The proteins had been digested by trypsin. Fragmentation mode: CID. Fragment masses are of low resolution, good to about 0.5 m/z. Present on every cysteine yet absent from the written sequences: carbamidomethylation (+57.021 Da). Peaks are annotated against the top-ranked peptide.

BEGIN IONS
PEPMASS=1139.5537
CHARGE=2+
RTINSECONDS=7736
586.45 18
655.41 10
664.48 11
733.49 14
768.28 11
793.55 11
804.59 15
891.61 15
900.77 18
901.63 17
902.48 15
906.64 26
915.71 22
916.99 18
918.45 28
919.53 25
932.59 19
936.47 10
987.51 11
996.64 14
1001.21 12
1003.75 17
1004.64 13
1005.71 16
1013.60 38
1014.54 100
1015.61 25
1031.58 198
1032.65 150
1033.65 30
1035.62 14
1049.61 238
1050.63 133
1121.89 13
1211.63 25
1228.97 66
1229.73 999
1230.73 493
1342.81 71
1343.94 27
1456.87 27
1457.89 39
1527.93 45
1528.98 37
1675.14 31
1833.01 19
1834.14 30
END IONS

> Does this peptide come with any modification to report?
Yes, this peptide carries a heavy SILAC label on K21.

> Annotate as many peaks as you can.
y_5 664.48
y_7 +IE 906.64
y_8 +E 1035.62
y_10 +PP 1229.73
y_11 +I 1342.81
y_12 +N 1456.87
y_13 +A 1527.93
y_14 +F 1675.14
b_11 1049.61
y_10-H2O 1211.63
b_8-H2O 733.49
b_10-H2O 918.45
b_11-H2O 1031.58
a_15 1457.89
b_11 13C 1050.63
y_10 13C 1230.73
y_11 13C 1343.94
y_13 13C 1528.98

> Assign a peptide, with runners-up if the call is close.
MSGAVGTFANIPPEIESYVCK(+8) 0.99

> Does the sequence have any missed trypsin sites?
No site was missed.

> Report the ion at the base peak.
m/z 1229.73 is labelled y_10, which refers to the last 10 residues (PPEIESYVCK), charge 1+.

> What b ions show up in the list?
b11.

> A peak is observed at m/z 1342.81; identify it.
Ion: y_11. m/z: 1342.81. Corresponds to the last 11 residues (IPPEIESYVCK), charge 1+.